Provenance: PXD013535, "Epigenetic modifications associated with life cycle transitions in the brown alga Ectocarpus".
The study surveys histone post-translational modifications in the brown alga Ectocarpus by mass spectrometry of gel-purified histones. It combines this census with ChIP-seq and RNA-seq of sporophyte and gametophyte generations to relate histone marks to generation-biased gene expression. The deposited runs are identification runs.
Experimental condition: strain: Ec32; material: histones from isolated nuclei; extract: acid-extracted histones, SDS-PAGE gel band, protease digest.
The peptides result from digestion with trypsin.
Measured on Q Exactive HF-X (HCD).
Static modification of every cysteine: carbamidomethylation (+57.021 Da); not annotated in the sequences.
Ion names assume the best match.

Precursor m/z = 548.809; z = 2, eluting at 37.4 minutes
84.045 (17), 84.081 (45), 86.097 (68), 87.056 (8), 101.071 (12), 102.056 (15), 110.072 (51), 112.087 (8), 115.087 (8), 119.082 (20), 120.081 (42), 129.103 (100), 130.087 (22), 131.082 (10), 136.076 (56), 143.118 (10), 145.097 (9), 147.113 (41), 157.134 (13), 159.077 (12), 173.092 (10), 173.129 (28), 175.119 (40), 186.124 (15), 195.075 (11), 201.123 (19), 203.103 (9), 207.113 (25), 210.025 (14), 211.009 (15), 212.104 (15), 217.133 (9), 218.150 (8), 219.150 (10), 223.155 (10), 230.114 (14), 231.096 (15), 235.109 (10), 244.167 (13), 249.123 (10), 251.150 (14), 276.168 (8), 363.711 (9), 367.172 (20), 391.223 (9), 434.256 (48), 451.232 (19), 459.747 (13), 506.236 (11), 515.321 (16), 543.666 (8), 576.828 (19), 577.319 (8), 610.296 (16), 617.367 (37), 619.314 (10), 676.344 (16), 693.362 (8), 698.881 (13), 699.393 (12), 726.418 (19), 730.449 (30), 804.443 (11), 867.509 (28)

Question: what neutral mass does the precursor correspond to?
By the relation M = (m/z − 1.00728) × 2, M is 1095.603 Da.

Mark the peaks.
175.119 is y1 +R | 617.367 is y5 | 730.449 is y6 +L | 867.509 is y7 +H | 434.256 is y7^2 | 230.114 is b2 +TQ | 367.172 is b3 +H | 212.104 is b2-18 | 84.045 is immonium E-18 | 86.097 is immonium L/I | 101.071 is immonium Q | 102.056 is immonium E | 110.072 is immonium H | 112.087 is immonium R-17

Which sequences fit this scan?
1) TQHLSELLR (very strong)

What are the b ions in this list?
b2 and b3.

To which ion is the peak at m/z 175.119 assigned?
The peak at m/z 175.119 is assigned to y1, which represents the last residue (R), charge 1+.

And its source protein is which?
HECT domain-containing protein (Esi_0112_0034, D8LCZ5), residues 2175 to 2183.

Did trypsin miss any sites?
There are none.